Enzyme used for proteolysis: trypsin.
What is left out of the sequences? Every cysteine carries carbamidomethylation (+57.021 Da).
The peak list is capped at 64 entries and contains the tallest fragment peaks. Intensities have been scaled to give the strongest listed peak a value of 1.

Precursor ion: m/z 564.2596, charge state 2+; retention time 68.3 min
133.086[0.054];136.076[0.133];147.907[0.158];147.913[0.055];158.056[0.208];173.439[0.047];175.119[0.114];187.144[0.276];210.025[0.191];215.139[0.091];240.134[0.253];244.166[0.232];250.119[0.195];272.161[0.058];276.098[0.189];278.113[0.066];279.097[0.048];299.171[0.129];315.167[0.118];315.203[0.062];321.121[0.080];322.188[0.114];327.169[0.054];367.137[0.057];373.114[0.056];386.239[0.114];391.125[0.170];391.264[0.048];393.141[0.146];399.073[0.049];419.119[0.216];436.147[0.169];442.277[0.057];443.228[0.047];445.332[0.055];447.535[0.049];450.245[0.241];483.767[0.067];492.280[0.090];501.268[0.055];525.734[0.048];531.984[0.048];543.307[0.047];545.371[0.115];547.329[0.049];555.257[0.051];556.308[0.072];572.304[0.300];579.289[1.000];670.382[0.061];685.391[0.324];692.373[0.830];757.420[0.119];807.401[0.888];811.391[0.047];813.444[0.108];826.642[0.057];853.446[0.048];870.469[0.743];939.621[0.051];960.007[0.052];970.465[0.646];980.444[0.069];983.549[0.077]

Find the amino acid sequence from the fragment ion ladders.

The 2+ precursor ion, m/z 564.2596, has neutral mass 1126.505 Da.

y ions read from the C-terminal end; the starting point is water plus a proton (19.018):
y1 175.119: +156.101 = R
y2 322.188: +147.069 = F
y3 450.245: +128.057 = Q
y4 579.289: +129.044 = E
y5 692.373: +113.084 = L/I
y6 807.401: +115.028 = D
y7 970.465: +163.064 = Y
From the final y ion to the full peptide (MH+): 157.05 = N with the terminal +43.01

b series, reading in from the N-terminus, initial value a proton (1.007):
b1 158.056: +157.049 = N with the terminal +43.01
b2 321.121: +163.065 = Y
b3 436.147: +115.026 = D

The assignment is [Carbamyl]-NYDIEQFR, and calculation gives its mass as 1126.504 Da. Telling L from I takes more than these masses.

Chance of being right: 90%
Peaks accounted for: 136.076 (Imm-Y), 158.056 (b1), 175.119 (y1), 279.097 (int(YD)), 321.121 (b2), 322.188 (y2), 419.119 (b3-17), 436.147 (b3), 450.245 (y3), 555.257 (prec-18^2), 579.289 (y4), 692.373 (y5), 807.401 (y6), 970.465 (y7)